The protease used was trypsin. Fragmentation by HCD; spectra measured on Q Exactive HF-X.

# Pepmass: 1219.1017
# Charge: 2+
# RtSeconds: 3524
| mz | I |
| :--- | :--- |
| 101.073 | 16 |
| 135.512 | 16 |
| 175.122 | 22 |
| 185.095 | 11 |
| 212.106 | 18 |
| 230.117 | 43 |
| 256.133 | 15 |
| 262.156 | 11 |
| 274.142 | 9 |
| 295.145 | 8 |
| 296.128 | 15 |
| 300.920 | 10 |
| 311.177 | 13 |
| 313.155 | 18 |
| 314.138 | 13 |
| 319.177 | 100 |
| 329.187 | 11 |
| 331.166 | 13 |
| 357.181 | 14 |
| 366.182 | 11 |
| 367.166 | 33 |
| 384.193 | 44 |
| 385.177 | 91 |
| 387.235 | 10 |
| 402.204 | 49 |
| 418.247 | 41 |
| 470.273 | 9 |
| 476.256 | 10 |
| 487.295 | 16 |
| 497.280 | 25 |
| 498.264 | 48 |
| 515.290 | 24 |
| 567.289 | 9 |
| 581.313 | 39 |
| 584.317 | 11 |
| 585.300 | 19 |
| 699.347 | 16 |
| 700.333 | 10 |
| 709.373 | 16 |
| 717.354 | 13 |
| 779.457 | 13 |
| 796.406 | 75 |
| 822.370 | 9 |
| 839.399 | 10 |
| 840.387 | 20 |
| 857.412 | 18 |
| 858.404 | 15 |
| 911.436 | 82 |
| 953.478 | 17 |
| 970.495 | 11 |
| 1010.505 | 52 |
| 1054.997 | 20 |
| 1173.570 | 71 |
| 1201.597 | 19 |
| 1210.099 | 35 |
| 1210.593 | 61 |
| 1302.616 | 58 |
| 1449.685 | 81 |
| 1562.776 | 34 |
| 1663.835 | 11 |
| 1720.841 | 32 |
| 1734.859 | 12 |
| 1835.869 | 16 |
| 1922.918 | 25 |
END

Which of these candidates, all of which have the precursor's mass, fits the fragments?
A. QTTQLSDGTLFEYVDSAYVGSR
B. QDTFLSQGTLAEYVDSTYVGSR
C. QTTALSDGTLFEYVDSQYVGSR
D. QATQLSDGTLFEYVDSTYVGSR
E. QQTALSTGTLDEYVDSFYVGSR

C, namely QTTALSDGTLFEYVDSQYVGSR.

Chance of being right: 99%
Fragment assignments:
a1	101.073
y1	175.122
b2-H2O	212.106
b2	230.117
int. TTA-H2O	256.133
y2	262.156
int. TTA	274.142
b3-H2O	313.155
b3-NH3	314.138
y3	319.177
b3	331.166
b4-H2O	384.193
b4-NH3	385.177
b4	402.204
y4	418.247
a5	487.295
b5-H2O	497.280
b5-NH3	498.264
b5	515.290
y5	581.313
b6-H2O	584.317
b6-NH3	585.300
b7-H2O	699.347
y6	709.373
b7	717.354
y7	796.406
b9-H2O	857.412
b9-NH3	858.404
y8	911.436
b10-H2O	970.495
y9	1010.505
y10	1173.570
prec-H2O++	1210.099
prec-NH3++	1210.593
y11	1302.616
y12	1449.685
y13	1562.776
y14	1663.835
y15	1720.841
y16	1835.869
y17	1922.918